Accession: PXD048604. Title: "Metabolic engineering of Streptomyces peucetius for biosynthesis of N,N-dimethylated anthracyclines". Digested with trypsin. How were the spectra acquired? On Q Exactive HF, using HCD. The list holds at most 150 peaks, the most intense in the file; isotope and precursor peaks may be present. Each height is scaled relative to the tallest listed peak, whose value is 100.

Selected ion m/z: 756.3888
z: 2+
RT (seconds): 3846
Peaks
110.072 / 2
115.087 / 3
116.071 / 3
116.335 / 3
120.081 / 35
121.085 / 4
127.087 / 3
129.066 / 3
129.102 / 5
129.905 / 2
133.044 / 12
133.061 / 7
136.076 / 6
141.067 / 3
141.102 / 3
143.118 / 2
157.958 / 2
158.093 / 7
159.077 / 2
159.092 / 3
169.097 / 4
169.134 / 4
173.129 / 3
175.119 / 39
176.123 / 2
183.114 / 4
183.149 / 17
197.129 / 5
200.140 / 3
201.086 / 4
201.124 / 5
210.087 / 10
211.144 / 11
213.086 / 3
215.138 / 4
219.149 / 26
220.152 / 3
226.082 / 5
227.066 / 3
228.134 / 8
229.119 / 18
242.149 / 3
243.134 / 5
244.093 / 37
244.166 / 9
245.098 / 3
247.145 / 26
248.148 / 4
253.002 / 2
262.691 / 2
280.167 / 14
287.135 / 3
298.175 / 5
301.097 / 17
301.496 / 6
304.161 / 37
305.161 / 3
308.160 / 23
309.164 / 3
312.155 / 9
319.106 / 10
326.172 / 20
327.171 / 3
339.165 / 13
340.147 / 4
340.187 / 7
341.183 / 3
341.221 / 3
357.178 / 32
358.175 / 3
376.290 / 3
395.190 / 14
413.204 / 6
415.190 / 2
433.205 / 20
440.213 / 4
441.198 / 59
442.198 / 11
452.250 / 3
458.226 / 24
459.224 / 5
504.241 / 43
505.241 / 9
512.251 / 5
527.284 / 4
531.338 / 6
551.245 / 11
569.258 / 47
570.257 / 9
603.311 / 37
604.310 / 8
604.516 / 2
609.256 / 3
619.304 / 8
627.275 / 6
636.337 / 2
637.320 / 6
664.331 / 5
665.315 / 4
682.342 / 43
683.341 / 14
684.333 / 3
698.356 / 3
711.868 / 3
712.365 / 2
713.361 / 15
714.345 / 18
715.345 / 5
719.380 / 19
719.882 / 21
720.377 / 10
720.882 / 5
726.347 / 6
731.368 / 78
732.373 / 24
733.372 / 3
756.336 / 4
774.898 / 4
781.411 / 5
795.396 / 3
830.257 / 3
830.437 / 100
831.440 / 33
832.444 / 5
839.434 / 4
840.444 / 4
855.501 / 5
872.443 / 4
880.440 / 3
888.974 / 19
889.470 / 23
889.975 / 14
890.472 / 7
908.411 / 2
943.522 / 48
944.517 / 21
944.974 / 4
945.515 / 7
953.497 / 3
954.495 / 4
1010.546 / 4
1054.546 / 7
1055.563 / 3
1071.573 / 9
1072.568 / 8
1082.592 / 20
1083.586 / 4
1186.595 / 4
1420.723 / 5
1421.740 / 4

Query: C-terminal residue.
Arginine, R.

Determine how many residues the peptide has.
13 residues in total.

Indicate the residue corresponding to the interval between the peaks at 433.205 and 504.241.
Taking the difference yields 71.036, in agreement with alanine (A), residue mass 71.037.

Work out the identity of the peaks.
830.44 y7, 731.37 y6, 441.20 b4, 943.52 y8, 569.26 b5, 682.34 b6, 504.24 y4, 175.12 y1, 304.16 y2, 603.31 y5, 244.09 internal-DQ, 831.44 y7+i, 357.18 internal-LDQ, 732.37 y6+i, 458.23 internal-TLDQ, 308.16 b3-H2O, 944.52 y8+i, 433.21 y3, 326.17 b3, 714.35 y6-NH3, 229.12 internal-LD, 713.36 y6-H2O, 683.34 b6+i, 551.25 b5-H2O, 442.20 b4+i, 570.26 b5+i, 1071.57 y9, 505.24 y4+i, 1072.57 y9+i, 604.31 y5+i, 228.13 internal-VQ, 158.09 y1-NH3, 1054.55 y9-NH3, 945.52 y8+2i, 413.20 a4, 715.35 y6-NH3+i, 781.41 b7, 664.33 b6-H2O, 298.18 a3, 832.44 y7+2i, 201.12 internal-LD-CO, 197.13 internal-TL-H2O, 665.32 b6-NH3, 215.14 internal-TL, 527.28 y9-H2O²⁺, 201.09 internal-AE, 287.14 y2-NH3, 733.37 y6+2i, 242.15 internal-QL, 200.14 internal-VQ-CO, 213.09 b2, 245.10 internal-DQ+i, 309.16 b3-H2O+i, 341.22 internal-QLV, 415.19 y3-H2O, 176.12 y1+i

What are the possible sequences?
[-17.0265]-QTLDQLVQVAEER (confidence 99%)

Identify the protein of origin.
Tetratricopeptide repeat protein (OGH68_25280, A0ABY6IBT1), residues 148 to 160.

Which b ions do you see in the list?
b2, b3, b4, b5, b6 and b7.

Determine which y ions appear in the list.
y1, y2, y3, y4, y5, y6, y7, y8 and y9.

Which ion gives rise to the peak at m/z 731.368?
The ion observed at m/z 731.368 is y6. It represents the last 6 residues (QVAEER), charge 1+.